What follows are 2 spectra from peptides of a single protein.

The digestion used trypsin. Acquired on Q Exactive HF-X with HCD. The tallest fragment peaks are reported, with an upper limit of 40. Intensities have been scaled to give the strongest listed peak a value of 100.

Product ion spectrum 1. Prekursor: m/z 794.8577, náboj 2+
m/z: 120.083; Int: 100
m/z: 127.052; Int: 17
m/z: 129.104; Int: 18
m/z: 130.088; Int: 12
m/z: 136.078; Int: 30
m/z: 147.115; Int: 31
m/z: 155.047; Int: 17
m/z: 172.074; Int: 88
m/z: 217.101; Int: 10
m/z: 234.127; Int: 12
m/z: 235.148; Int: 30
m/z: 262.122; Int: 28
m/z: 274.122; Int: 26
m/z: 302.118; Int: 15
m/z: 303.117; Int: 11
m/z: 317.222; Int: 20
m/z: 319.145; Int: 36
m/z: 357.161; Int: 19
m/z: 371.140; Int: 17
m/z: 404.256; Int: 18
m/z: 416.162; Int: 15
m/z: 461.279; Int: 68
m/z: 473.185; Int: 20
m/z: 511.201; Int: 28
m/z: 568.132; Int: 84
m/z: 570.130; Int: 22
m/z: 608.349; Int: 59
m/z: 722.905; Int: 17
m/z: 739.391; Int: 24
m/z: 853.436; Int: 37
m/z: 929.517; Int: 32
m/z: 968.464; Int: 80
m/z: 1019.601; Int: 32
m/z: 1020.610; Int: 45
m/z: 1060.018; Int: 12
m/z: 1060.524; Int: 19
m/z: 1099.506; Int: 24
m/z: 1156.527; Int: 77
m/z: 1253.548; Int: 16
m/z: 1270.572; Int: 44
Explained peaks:
147.115	y1
317.222	y3
404.256	y4
461.279	y5
608.349	y6
739.391	y7
853.436	y8
968.464	y9
1099.506	y10
1156.527	y11
1270.572	y12
172.074	b2
319.145	b3
129.104	y1-H2O
130.088	y1-NH3
1253.548	y12-NH3
155.047	b2-NH3
302.118	b3-NH3
416.162	b4-NH3
473.185	b5-NH3
234.127	int. NF-CO
262.122	int. NF
303.117	int. NGM
120.083	imm(F)
ID: GNFNGMDNMFGSGIK
Conf.: firm

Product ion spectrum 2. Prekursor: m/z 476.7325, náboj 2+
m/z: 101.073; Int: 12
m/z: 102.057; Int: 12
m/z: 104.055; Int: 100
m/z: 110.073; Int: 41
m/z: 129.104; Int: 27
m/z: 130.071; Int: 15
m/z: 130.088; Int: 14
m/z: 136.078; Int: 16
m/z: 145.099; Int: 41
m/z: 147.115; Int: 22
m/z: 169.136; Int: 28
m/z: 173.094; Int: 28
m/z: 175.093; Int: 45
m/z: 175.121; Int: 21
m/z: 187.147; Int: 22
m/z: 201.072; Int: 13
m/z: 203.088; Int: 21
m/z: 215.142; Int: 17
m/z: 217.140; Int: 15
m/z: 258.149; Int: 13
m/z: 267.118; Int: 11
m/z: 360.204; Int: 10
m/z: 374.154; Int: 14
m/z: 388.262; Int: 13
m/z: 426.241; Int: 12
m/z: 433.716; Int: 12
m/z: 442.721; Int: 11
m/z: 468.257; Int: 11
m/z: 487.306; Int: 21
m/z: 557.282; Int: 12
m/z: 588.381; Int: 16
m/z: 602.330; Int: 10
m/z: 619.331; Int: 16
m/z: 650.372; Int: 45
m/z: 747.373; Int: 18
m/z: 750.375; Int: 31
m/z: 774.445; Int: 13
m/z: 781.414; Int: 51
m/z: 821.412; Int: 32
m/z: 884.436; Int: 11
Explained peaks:
147.115	y1
619.331	y5
750.375	y6
821.412	y7
203.088	b2
129.104	y1-H2O
130.088	y1-NH3
360.204	y3-NH3
175.093	a2
374.154	int. MNQ
101.073	imm(Q)
104.055	imm(M)
ID: MAMNQMVK
Conf.: firm

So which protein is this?
Signal recognition particle protein (ffh, A0A2R8A0P3, Carnobacterium divergens).

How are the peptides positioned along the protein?
GNFNGMDNMFGSGIK (433-447), MAMNQMVK (453-460).

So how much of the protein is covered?
The covered part amounts to 23 of 472 residues (5%).